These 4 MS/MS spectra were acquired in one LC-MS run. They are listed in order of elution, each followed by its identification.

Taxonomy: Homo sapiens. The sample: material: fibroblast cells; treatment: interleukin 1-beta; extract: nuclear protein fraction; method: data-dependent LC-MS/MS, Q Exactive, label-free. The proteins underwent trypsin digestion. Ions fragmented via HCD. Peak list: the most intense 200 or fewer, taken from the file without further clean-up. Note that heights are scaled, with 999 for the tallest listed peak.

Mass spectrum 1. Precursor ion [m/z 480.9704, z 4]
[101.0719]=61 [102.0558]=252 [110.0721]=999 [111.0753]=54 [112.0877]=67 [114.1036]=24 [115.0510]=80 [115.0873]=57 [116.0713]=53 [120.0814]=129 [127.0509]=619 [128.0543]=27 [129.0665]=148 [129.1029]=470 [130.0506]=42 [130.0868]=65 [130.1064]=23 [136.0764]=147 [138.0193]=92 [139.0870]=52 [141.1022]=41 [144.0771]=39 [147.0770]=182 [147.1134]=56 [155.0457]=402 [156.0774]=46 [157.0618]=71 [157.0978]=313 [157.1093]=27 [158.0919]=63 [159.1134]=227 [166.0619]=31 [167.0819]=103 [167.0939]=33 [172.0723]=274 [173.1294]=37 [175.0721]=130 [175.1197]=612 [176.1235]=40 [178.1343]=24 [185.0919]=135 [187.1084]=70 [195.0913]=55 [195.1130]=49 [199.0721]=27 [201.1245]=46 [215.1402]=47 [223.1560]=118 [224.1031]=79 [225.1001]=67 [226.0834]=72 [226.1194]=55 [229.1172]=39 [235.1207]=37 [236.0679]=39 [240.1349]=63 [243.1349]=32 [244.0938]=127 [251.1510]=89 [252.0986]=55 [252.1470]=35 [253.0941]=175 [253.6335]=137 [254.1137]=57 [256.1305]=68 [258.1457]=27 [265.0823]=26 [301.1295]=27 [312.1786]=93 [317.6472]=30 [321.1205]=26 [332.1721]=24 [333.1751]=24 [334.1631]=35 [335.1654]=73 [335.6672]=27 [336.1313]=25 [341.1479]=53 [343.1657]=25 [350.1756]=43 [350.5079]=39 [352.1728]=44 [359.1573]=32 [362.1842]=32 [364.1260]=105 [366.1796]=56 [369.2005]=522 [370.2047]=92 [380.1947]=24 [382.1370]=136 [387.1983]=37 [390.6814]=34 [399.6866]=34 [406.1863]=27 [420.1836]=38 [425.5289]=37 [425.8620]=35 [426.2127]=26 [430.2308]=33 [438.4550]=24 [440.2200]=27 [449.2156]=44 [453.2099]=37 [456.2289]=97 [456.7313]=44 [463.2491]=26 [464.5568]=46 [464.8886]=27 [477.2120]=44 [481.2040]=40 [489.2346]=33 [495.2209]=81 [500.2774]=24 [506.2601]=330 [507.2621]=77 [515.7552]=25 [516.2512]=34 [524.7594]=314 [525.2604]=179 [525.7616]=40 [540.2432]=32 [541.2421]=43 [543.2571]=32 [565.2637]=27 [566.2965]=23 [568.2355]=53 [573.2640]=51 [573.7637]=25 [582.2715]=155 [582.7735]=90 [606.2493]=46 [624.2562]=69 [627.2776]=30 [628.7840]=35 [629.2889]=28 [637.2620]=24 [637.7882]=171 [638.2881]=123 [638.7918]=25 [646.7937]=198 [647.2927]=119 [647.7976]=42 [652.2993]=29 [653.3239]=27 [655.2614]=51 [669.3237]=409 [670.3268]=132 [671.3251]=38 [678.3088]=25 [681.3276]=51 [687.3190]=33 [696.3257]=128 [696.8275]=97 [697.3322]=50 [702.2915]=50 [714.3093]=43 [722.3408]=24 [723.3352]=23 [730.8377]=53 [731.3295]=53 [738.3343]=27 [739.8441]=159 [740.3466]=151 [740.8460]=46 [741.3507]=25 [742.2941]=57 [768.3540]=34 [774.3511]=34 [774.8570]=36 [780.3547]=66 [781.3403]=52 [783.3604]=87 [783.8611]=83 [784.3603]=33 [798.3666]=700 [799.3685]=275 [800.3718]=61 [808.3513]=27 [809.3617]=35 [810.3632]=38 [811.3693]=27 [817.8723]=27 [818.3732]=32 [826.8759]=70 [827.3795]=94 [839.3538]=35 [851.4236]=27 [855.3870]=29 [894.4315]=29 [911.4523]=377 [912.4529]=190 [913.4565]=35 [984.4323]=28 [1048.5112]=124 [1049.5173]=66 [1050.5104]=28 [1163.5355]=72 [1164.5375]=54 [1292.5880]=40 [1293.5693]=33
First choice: GNPSSSVEDHIEYHGHR, 99%
Molecular formula: C80H117N27O29
Neutral mass: 1919.852 Da
Identified fragments:
mz,ion
102.0558,imm. E
110.0721,imm. H
111.0753,imm. H 13C
112.0877,imm. R-NH3
136.0764,imm. Y
144.0771,a2
147.0770,int SS-CO
155.0457,b2-NH3
157.0618,int SS-H2O
157.0978,int PS-CO
157.1093,y1-H2O
158.0919,y1-NH3
159.1134,int SV-CO
167.0819,int PS-H2O
172.0723,b2
175.0721,int SS
175.1197,y1
176.1235,y1 13C
185.0919,int PS
187.1084,int SV
201.1245,int VE-CO
215.1402,int IE-CO
223.1560,int HI-CO
225.1001,int DH-CO
229.1172,int VE
243.1349,int IE
251.1510,int HI
252.0986,b3-NH3
253.0941,int DH
253.6335,y4++
301.1295,int YH
312.1786,y2
335.1654,y5++
335.6672,y5++ 13C
350.1756,y8+++
350.5079,y8+++ 13C
352.1728,y3-NH3
359.1573,int PSSS
362.1842,int HIE-H2O
364.1260,int EDH-H2O
366.1796,int DHI
369.2005,y3
370.2047,y3 13C
380.1947,int HIE
382.1370,int EDH
390.6814,y6-H2O++
399.6866,y6++
456.2289,y7++
456.7313,y7++ 13C
464.5568,y11+++
464.8886,y11+++ 13C
481.2040,int VEDH
489.2346,y4-NH3
495.2209,int EDHI
506.2601,y4
507.2621,y4 13C
515.7552,y8-H2O++
516.2512,y8-NH3++
524.7594,y8++
525.2604,y8++ 13C
525.7616,y8++ 13C2
543.2571,int HIEY
573.2640,y9-H2O++
573.7637,y9-H2O++ 13C
582.2715,y9++
582.7735,y9++ 13C
637.7882,y10-H2O++
638.2881,y10-H2O++ 13C
638.7918,y10-H2O++ 13C2
646.7937,y10++
647.2927,y10++ 13C
647.7976,y10++ 13C2
652.2993,y5-NH3
669.3237,y5
670.3268,y5 13C
671.3251,y5 13C2
687.3190,y11-H2O++
696.3257,y11++
696.8275,y11++ 13C
697.3322,y11++ 13C2
730.8377,y12-H2O++
731.3295,y12-NH3++
739.8441,y12++
740.3466,y12++ 13C
740.8460,y12++ 13C2
741.3507,y12++ 13C3
774.3511,y13-H2O++
774.8570,y13-H2O++ 13C
780.3547,y6-H2O
781.3403,y6-NH3
783.3604,y13++
783.8611,y13++ 13C
784.3603,y13++ 13C2
798.3666,y6
799.3685,y6 13C
800.3718,y6 13C2
817.8723,y14-H2O++
818.3732,y14-H2O++ 13C
826.8759,y14++
827.3795,y14++ 13C
894.4315,y7-NH3
911.4523,y7
912.4529,y7 13C
913.4565,y7 13C2
1048.5112,y8
1049.5173,y8 13C
1163.5355,y9
1164.5375,y9 13C
1292.5880,y10

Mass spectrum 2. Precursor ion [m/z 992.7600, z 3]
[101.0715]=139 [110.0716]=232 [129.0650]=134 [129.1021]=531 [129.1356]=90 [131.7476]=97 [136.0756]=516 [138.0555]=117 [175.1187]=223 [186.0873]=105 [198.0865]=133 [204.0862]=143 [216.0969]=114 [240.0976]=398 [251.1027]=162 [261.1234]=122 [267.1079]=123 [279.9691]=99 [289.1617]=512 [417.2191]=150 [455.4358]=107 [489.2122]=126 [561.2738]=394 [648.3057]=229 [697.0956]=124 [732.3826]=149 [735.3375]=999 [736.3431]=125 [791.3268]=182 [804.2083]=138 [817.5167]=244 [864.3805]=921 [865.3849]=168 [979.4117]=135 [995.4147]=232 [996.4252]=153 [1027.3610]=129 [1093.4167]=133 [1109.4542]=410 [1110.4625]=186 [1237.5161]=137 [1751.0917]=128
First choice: QSSYSQQPYNNQGQQQNMESSGSQGGR via the M+1 peak, 85%
Molecular formula: C117H179N41O49S
Neutral mass: 2975.258 Da (M+1 peak)
Identified fragments:
mz,ion
101.0715,a1
136.0756,imm. Y
175.1187,y1
186.0873,int QG
198.0865,b2-H2O
216.0969,b2
251.1027,int SY
261.1234,int PY
289.1617,y3
417.2191,y4
489.2122,y10-H2O++
561.2738,y6
648.3057,y7
735.3375,y8
736.3431,y8 13C
791.3268,b7-H2O
864.3805,y9
865.3849,y9 13C
995.4147,y10
996.4252,y10 13C
1109.4542,y11
1110.4625,y11 13C
1237.5161,y12

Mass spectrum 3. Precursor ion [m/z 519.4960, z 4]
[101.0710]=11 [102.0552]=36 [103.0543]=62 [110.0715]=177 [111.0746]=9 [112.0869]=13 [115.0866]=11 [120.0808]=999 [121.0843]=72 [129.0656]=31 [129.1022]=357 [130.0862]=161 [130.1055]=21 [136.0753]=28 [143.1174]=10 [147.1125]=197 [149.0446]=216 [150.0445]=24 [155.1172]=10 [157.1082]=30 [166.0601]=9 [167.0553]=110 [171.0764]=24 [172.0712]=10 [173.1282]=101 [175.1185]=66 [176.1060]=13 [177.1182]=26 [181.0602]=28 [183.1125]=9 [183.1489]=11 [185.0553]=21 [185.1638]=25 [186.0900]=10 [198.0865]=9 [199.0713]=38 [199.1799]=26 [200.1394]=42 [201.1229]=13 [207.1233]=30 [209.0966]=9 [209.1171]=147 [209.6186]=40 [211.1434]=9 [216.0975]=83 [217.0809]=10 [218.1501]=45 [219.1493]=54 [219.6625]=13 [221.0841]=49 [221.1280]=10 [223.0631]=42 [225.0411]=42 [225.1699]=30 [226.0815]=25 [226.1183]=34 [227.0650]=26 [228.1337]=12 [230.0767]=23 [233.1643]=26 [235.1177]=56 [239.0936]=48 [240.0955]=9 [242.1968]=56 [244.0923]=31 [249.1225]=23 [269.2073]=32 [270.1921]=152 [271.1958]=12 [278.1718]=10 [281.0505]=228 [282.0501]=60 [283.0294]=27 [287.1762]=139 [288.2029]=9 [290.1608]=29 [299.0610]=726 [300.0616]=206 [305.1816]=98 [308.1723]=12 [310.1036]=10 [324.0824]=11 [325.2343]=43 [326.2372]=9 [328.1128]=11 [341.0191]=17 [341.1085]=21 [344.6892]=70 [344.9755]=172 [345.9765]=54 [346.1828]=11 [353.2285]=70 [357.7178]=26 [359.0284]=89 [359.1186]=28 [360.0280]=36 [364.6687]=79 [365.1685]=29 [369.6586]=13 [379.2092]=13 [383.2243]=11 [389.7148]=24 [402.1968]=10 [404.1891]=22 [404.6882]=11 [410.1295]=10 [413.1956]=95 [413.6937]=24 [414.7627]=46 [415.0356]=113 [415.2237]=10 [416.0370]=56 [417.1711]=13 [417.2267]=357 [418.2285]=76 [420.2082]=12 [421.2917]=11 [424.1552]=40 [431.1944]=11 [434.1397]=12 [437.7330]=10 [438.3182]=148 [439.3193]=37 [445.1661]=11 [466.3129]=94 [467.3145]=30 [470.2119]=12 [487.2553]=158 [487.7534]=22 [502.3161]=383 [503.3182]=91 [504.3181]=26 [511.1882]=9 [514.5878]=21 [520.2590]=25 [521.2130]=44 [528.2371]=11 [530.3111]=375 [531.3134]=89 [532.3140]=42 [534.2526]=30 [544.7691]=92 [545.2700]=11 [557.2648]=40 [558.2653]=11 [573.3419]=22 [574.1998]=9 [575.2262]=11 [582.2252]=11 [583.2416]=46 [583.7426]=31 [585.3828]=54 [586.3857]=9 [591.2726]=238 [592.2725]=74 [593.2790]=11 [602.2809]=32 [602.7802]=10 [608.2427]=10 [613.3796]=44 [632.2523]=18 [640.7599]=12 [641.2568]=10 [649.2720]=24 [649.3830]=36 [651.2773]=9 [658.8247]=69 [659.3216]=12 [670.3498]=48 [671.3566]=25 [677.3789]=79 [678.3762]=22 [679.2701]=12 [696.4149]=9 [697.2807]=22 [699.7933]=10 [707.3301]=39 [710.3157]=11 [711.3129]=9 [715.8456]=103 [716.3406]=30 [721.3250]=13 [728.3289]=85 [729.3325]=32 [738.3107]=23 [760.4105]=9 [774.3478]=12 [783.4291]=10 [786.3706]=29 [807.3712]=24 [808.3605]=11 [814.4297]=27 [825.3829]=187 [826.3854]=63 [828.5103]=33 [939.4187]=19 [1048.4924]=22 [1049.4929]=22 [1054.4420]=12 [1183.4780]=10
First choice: RIM[Oxidation]LFTNEDNPHGNDSAK, 99%
Molecular formula: C86H135N27O31S
Neutral mass: 2073.955 Da
Identified fragments:
mz,ion
102.0552,imm. E
110.0715,imm. H
111.0746,imm. H 13C
112.0869,imm. R-NH3
120.0808,imm. F
121.0843,imm. F 13C
129.1022,y1-H2O
130.0862,y1-NH3
130.1055,y1-H2O 13C
147.1125,y1
172.0712,int GN
198.0865,int TN-H2O
200.1394,y2-H2O
201.1229,y2-NH3
207.1233,int PH-CO
209.1171,b3++
209.6186,b3++ 13C
216.0975,int TN
218.1501,y2
221.1280,int FT-CO
226.0815,int NE-H2O
230.0767,int DN
235.1177,int PH
242.1968,a2
244.0923,int NE
249.1225,int FT
270.1921,b2
271.1958,b2 13C
305.1816,y3
341.1085,int NED-H2O
353.2285,b3-CH4SO
359.1186,int NED
364.6687,y7++
365.1685,y7++ 13C
389.7148,b6++
402.1968,y4-H2O
404.1891,y8-H2O++
404.6882,y8-H2O++ 13C
413.1956,y8++
413.6937,y8++ 13C
417.2267,b3
418.2285,b3 13C
420.2082,y4
424.1552,int HGND
437.7330,b7-H2O++
466.3129,b4-CH4SO
467.3145,b4-CH4SO 13C
470.2119,y9++
502.3161,a4
503.3182,a4 13C
504.3181,a4 13C2
521.2130,int PHGND
530.3111,b4
531.3134,b4 13C
532.3140,b4 13C2
534.2526,y5
583.2416,y11-H2O++
583.7426,y11-H2O++ 13C
591.2726,y6
592.2725,y6 13C
593.2790,y6 13C2
608.2427,int PHGNDS
613.3796,b5-CH4SO
640.7599,y12-NH3++
641.2568,y12-NH3++ 13C
649.2720,y12++
649.3830,a5
677.3789,b5
678.3762,b5 13C
699.7933,y13++
710.3157,y7-H2O
711.3129,y7-H2O 13C
728.3289,y7
729.3325,y7 13C
760.4105,b6-H2O
807.3712,y8-H2O
808.3605,y8-NH3
825.3829,y8
826.3854,y8 13C
939.4187,y9

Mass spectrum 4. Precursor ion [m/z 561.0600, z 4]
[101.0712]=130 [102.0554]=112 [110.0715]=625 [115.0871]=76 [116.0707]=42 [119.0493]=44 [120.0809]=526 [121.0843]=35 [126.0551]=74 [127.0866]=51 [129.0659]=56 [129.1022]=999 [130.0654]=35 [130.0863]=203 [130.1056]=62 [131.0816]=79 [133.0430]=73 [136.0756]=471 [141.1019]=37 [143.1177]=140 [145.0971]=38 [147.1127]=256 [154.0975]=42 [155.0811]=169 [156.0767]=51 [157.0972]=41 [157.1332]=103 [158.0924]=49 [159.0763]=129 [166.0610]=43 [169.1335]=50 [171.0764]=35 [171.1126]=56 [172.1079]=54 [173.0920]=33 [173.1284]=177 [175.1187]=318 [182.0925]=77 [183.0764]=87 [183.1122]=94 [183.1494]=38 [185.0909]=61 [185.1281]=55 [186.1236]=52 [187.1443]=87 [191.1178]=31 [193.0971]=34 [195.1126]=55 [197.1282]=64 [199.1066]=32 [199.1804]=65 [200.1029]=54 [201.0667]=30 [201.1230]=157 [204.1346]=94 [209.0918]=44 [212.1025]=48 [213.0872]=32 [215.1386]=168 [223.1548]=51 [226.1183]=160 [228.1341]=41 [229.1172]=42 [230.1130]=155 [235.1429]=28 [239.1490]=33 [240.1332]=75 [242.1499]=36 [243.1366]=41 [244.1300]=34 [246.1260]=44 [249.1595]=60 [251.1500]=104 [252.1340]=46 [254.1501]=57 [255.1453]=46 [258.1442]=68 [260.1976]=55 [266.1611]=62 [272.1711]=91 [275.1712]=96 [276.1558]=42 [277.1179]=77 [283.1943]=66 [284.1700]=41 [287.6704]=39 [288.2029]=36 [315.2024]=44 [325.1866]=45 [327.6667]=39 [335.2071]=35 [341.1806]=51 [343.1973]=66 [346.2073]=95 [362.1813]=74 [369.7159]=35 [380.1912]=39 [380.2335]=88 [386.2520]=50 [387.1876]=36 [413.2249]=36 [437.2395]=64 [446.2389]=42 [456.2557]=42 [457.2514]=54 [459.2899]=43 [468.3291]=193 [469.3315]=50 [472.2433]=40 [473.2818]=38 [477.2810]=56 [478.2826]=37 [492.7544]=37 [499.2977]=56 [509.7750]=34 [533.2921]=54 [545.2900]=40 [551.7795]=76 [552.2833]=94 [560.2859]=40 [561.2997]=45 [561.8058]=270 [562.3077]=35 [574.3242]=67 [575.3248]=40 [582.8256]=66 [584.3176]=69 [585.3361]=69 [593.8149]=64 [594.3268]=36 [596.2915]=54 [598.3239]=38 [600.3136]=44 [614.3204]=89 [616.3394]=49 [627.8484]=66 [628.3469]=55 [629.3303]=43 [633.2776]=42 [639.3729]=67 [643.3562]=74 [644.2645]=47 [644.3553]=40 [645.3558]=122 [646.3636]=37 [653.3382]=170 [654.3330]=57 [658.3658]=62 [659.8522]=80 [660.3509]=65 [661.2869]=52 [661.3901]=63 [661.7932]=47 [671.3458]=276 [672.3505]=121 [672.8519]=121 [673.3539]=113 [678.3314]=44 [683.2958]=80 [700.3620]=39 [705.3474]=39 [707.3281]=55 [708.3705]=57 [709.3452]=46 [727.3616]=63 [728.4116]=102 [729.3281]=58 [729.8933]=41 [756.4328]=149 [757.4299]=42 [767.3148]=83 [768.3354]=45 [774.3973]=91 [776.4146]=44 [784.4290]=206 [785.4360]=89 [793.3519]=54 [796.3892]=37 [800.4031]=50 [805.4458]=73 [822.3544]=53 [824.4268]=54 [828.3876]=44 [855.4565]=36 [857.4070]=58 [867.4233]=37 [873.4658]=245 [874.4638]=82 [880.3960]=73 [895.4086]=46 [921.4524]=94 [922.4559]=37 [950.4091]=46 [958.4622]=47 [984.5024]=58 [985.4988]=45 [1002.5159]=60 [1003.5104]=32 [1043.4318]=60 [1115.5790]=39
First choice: VREAQSLISAAIEPDKKEEK, 99%
Molecular formula: C96H165N27O34
Neutral mass: 2240.211 Da
Identified fragments:
mz,ion
101.0712,imm. Q
102.0554,imm. E
120.0809,b2-NH3++
129.1022,y1-H2O
130.0654,y2-NH3++
130.0863,y1-NH3
130.1056,y1-H2O 13C
147.1127,y1
212.1025,int SAA-H2O
230.1130,int SAA
239.1490,b2-NH3
258.1442,y2-H2O
276.1558,y2
327.6667,b6-NH3++
341.1806,int PDK
343.1973,int ISAA
387.1876,y3-H2O
437.2395,y7++
456.2557,b4
492.7544,y8-H2O++
533.2921,y4
584.3176,b5
593.8149,y10++
653.3382,b6-H2O
661.3901,y5
671.3458,b6
672.3505,b6 13C
672.8519,y12++
673.3539,y12++ 13C
727.3616,int PDKKEE
756.4328,a7
757.4299,a7 13C
776.4146,y6
784.4290,b7
785.4360,b7 13C
855.4565,y7-H2O
873.4658,y7
874.4638,y7 13C
984.5024,y8-H2O
985.4988,y8-H2O 13C
1002.5159,y8
1003.5104,y8 13C